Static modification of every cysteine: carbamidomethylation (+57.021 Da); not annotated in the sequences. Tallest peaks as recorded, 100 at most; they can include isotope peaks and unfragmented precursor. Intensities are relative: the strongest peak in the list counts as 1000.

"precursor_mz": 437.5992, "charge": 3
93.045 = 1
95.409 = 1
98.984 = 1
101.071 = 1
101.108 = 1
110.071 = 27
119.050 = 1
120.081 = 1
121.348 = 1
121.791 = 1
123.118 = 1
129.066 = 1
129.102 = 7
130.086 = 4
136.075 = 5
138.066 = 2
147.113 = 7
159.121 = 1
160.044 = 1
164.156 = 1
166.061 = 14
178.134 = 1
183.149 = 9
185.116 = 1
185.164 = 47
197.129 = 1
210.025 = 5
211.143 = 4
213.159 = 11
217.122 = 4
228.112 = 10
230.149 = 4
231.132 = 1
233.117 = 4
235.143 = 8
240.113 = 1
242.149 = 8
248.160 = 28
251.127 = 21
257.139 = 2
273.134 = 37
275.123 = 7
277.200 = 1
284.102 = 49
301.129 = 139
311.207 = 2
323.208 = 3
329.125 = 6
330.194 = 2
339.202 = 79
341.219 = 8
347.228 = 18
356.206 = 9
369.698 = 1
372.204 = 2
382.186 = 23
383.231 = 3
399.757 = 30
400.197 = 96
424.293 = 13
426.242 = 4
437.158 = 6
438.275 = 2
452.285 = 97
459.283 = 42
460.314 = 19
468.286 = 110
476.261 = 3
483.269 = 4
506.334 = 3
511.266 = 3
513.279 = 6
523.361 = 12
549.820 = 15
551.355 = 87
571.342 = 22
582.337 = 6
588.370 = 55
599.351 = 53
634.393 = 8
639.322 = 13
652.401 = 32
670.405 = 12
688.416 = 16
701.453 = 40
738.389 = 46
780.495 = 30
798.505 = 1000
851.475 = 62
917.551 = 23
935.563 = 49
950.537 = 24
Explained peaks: 101.071 imm. Q, 101.108 imm. K, 110.071 imm. H, 129.102 y1-H2O, 130.086 y1-NH3, 136.075 imm. Y, 147.113 y1, 183.149 int(PI-CO), 185.164 a2, 211.143 int(PI), 213.159 b2, 230.149 y2-H2O, 231.132 y2-NH3, 242.149 int(IQ), 248.160 y2, 273.134 int(YH-CO), 301.129 int(YH), 339.202 int(PIQ), 341.219 int(QIV), 347.228 y3, 399.757 y7^2, 400.197 int(VYH), 426.242 b7^2, 452.285 int(PIQI), 459.283 y8-H2O^2, 460.314 y4, 468.286 y8^2, 476.261 int(HPIQ), 511.266 int(YHPI), 513.279 b4, 549.820 y9^2, 551.355 int(PIQIV), 571.342 y5-NH3, 588.370 y5, 599.351 y10^2, 652.401 int(PIQIVT), 701.453 y6, 780.495 y7-H2O, 798.505 y7, 851.475 b7, 917.551 y8-H2O, 935.563 y8
Shortlist:
1. IVYHPIQIVTK | very high
Modified residues: none | Elemental formula: C63H103N15O15 | Calculated mass: 1309.7758 Da | Error: -0.0 ppm | Cleavages seen: 10 of 10 | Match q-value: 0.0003 | Source protein: Thioredoxin-like fold domain-containing protein (CMN_00570, A0AAI8ZGI9) | Precursor neutral mass: 1309.776 Da | Order not fixed by the main ion series: none

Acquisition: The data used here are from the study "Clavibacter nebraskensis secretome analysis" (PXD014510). Sample organism: Clavibacter nebraskensis NCPPB 2581. Peptides were produced with trypsin as the protease. The spectra were recorded on Q Exactive.